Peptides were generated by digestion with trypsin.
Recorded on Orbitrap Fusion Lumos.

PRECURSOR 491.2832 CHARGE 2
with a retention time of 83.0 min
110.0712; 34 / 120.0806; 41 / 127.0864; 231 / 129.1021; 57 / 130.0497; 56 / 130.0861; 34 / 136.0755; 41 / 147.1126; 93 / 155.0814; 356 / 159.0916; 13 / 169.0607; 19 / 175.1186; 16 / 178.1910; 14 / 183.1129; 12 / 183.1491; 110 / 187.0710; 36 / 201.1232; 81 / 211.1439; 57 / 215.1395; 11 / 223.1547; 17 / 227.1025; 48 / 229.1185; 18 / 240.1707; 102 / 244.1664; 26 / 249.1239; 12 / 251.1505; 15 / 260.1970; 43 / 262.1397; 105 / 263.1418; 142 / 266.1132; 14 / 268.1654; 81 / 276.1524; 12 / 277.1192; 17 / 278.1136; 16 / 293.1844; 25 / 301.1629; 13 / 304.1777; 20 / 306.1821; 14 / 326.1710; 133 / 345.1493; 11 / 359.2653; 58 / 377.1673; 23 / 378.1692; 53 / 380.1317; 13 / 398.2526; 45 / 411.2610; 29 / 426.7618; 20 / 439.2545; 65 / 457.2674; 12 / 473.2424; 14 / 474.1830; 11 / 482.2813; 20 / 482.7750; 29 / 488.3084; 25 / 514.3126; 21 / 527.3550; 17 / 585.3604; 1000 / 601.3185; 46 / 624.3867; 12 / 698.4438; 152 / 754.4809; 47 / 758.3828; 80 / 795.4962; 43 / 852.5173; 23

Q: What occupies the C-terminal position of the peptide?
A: Lysine (K)

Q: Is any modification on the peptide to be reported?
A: No, there is none to report.

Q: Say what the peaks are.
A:
147.1126,y1
260.1970,y2
359.2653,y3
488.3084,y4
585.3604,y5
293.1844,y5(2+)
698.4438,y6
795.4962,y7
398.2526,y7(2+)
852.5173,y8
426.7618,y8(2+)
187.0710,b2
129.1021,y1-H2O
130.0861,y1-NH3
169.0607,b2-H2O
266.1132,b3-H2O
482.2813,p-H2O(2+)
482.7750,p-NH3(2+)
127.0864,internal GP-CO
155.0814,internal GP
183.1491,internal PI-CO
201.1232,internal EV-CO
211.1439,internal PI
227.1025,internal PE
229.1185,internal EV
268.1654,internal GPI
326.1710,internal PEV
439.2545,internal IPEV

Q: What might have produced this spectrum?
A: EGPIPEVLK [0.99]

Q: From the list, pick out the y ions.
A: y1, y2, y3, y4, y5, y6, y7 and y8.